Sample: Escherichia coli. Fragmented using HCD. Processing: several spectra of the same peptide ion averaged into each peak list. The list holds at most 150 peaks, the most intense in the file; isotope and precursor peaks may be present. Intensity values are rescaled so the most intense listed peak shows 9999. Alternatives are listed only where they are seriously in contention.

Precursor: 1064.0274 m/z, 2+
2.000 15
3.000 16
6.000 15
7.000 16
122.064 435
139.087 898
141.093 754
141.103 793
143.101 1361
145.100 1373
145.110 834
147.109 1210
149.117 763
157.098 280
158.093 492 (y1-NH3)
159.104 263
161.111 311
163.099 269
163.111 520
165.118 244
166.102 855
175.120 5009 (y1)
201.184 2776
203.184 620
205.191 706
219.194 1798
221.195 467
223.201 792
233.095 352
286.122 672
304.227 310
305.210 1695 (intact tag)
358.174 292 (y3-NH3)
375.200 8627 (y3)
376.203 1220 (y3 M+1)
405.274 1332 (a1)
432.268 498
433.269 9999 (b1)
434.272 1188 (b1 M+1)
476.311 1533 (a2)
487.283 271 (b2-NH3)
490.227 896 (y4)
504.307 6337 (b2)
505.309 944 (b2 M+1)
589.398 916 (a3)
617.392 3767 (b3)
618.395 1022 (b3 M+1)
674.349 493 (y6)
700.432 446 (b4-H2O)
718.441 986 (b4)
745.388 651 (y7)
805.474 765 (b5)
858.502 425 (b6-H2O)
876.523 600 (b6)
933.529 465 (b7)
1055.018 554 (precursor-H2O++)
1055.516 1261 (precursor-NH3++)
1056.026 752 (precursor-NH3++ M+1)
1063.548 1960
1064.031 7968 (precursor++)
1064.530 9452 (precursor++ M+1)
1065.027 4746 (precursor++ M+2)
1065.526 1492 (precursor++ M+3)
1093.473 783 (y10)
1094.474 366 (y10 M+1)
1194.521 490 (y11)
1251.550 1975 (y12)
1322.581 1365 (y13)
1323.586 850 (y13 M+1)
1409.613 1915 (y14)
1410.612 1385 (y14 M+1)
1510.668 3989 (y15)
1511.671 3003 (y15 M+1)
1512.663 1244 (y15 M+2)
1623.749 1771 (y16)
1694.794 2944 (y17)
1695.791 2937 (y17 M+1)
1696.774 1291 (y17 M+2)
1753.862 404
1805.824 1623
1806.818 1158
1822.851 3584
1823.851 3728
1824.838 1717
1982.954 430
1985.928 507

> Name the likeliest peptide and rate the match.
* [iTRAQ8plex]-QAITSAGTGC[Carbamidomethyl]MAALDAER (confidence 99%)